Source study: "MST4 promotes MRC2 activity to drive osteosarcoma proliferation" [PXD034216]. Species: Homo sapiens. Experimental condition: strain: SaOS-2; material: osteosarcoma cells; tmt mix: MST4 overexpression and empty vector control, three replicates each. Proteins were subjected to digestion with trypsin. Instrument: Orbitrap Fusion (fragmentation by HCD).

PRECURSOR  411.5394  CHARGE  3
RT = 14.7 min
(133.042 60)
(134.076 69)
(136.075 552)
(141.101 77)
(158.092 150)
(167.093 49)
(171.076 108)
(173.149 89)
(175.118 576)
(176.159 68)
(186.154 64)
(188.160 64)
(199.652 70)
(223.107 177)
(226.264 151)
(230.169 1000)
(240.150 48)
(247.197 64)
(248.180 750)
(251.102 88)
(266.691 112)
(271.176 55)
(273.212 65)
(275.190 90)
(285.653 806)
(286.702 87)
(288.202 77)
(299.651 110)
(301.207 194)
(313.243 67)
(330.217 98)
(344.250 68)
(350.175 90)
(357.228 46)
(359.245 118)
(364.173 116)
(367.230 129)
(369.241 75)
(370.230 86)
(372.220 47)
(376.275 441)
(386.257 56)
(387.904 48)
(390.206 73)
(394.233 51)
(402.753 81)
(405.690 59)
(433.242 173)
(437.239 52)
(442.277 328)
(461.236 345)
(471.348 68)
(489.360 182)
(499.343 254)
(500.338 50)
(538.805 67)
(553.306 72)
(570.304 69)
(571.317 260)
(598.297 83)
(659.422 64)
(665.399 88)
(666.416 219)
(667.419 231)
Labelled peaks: 230.169 whole tag; 175.118 y(1); 461.236 b(2); 442.277 y(4)-CH4SO; 571.317 y(5)-CH4SO; 301.207 b(1); 433.242 a(2); 158.092 y(1)-NH3; 364.173 b(4)^2; 299.651 b(3)^2; 598.297 b(3); 288.202 y(2); 390.206 prec-CH4SO^3; 570.304 a(3); 273.212 a(1); 133.042 imm(C(cam)); 271.176 y(2)-NH3
Best candidate: [+229.1629]-AC[+57.0215]HEM[+15.9949]ALR
Certainty: 0.99
Mass error: -3.3 ppm; Source protein: tRNA (guanine(26)-N(2))-dimethyltransferase (TRMT1, Q9NXH9); Protein's organism: Homo sapiens; Measured neutral mass: 1231.596 Da; Order not fixed by the main ion series: M5-A6